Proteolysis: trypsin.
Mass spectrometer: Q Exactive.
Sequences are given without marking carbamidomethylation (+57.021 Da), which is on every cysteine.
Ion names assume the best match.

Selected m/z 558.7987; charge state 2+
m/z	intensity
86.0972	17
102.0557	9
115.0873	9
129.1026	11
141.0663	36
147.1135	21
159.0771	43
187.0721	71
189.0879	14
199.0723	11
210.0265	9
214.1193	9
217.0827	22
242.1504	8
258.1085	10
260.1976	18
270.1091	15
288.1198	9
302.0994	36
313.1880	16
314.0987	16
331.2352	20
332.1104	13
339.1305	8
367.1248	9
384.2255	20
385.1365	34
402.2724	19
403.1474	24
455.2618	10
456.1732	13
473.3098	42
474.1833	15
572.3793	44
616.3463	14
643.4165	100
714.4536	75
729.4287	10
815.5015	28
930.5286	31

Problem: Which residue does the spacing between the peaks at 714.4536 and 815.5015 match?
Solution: A residue mass of 101.0477, that of threonine (T), matches the observed gap of 101.0479.

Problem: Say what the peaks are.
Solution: {"147.1135": "y(1) +K", "260.1976": "y(2) +L", "331.2352": "y(3) +A", "402.2724": "y(4) +A", "473.3098": "y(5) +A", "572.3793": "y(6) +V", "643.4165": "y(7) +A", "714.4536": "y(8) +A", "815.5015": "y(9) +T", "930.5286": "y(10) +D", "187.0721": "b(2) +AD", "302.0994": "b(3) +D", "403.1474": "b(4) +T", "474.1833": "b(5) +A", "129.1026": "y(1)-H2O", "385.1365": "b(4)-H2O", "456.1732": "b(5)-H2O", "159.0771": "a(2)", "189.0879": "int DT-CO", "199.0723": "int DT-H2O", "214.1193": "int AAA", "217.0827": "int DT", "242.1504": "int AAV", "270.1091": "int DTA-H2O", "288.1198": "int DTA", "313.1880": "int AAVA", "314.0987": "int DDT-H2O", "332.1104": "int DDT", "86.0972": "imm. L/I"}

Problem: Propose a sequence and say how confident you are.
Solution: {"ADDTAAVAAALK": 0.99}

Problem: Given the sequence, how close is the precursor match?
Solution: Error +0.5 ppm vs. calculated m/z 558.7984.